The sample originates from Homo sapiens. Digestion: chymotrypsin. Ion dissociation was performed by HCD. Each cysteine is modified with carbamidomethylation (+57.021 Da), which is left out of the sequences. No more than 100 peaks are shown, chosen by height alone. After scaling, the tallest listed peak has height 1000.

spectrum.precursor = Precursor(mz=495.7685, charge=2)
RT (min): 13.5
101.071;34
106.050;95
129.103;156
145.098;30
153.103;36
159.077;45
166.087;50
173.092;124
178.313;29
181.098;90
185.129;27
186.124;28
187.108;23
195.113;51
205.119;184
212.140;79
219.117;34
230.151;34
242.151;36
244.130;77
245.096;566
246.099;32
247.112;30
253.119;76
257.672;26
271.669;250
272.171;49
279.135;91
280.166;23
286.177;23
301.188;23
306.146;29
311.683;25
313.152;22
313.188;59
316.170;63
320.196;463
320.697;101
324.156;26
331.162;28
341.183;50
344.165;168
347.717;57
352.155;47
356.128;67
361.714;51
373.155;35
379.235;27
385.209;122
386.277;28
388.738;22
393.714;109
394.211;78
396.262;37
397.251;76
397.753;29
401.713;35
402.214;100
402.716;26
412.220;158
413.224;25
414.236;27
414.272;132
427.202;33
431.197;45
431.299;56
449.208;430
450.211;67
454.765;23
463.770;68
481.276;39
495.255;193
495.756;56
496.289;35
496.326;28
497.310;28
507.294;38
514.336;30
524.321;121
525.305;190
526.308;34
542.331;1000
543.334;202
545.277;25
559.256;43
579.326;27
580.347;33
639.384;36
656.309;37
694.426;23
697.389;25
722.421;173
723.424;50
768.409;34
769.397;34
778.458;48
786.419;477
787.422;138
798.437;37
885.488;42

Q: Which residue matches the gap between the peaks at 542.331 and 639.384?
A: With a residue mass of 97.053, proline (P) matches the gap of 97.053.

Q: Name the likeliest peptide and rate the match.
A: KTALQPM(ox)VS [0.99]

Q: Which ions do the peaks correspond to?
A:
101.071,Imm-Q
106.050,y1
145.098,int(TA-CO)
173.092,int(TA)
185.129,int(AL)
187.108,y2-H2O
205.119,y2
212.140,b2-H2O
219.117,int(M(ox)V-CO)
230.151,b2
242.151,int(LQ)
245.096,int(PM(ox))
246.099,int(PM(ox)) isotope
247.112,int(M(ox)V)
271.669,b5(2+)
272.171,b5(2+) isotope
286.177,int(TAL)
301.188,b3
311.683,b6-NH3(2+)
313.188,int(ALQ)
320.196,b6(2+)
320.697,b6(2+) isotope
344.165,int(PM(ox)V)
352.155,y3
373.155,int(QPM(ox))
385.209,y4-CH4SO
386.277,a4
393.714,b7(2+)
396.262,b4-H2O
414.236,int(TALQ)
414.272,b4
431.197,y4-H2O
449.208,y4
450.211,y4 isotope
463.770,precursor-CH4SO(2+)
514.336,a5
524.321,b5-H2O
525.305,b5-NH3
526.308,b5-NH3 isotope
542.331,b5
543.334,b5 isotope
559.256,y5-H2O
639.384,b6
697.389,y7-CH4SO
722.421,b7-CH4SO
723.424,b7-CH4SO isotope
768.409,b7-H2O
769.397,b7-NH3
786.419,b7
787.422,b7 isotope
798.437,y8-CH4SO
885.488,b8

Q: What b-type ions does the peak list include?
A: b2, b3, b4, b5, b6, b7 and b8.

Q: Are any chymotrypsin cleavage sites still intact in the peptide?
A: Missed sites: 1, after L4.

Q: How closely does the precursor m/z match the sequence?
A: theoretical_mz=495.7681; error=+0.9 ppm.

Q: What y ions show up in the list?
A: y1, y2, y3 and y4.